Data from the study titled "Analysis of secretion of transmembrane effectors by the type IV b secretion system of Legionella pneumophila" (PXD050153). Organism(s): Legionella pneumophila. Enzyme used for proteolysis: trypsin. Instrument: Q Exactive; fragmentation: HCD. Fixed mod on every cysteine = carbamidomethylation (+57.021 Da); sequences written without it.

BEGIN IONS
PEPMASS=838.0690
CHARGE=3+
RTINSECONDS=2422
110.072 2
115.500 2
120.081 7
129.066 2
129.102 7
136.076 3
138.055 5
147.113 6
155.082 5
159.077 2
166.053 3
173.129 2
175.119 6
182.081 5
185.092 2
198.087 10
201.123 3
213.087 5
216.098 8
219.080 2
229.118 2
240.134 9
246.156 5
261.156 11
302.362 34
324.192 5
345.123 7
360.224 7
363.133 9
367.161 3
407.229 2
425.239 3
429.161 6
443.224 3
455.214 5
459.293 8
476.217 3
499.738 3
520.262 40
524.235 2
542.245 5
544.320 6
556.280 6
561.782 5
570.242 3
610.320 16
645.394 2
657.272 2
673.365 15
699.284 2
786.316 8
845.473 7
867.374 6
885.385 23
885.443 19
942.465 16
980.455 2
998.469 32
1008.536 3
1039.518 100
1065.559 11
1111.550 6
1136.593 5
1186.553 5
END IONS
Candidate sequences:
- SPDELDEVIIGSAM(+15.99)PGPDEANIAR | secure
Mods: oxidation on M14 | Formula: C105H170N28O41S | Precursor error: +2.1 ppm | Intensity explained: 66% | Bonds covered: 16 of 23 | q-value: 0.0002 | Observed mass: 2511.185 Da | Order taken from the database: S1-P2, D3-E4, G11-A13, P17-D18, A20-I22
Matched peaks: {"1039.52": "y10", "520.26": "y10++", "998.47": "b9", "885.39": "b8", "885.44": "y8", "942.47": "y9", "673.37": "y6", "198.09": "int. GSA-H2O", "363.13": "int. GSAM(+15.99)", "786.32": "b7", "216.10": "int. GSA", "175.12": "y1", "544.32": "y5", "429.16": "b4", "1111.55": "b10", "867.37": "b8-H2O", "542.25": "b5", "155.08": "int. PG", "1186.55": "y11", "213.09": "int. PD", "246.16": "y2", "455.21": "int. PDEL", "570.24": "int. PDELD", "443.22": "y8++", "367.16": "int. PGPD", "201.12": "int. LD-CO", "980.46": "b9-H2O", "229.12": "int. LD", "219.08": "int. AM(+15.99)", "524.24": "b5-H2O", "657.27": "b6", "699.28": "int. PDELDE", "159.08": "int. SA", "185.09": "b2"}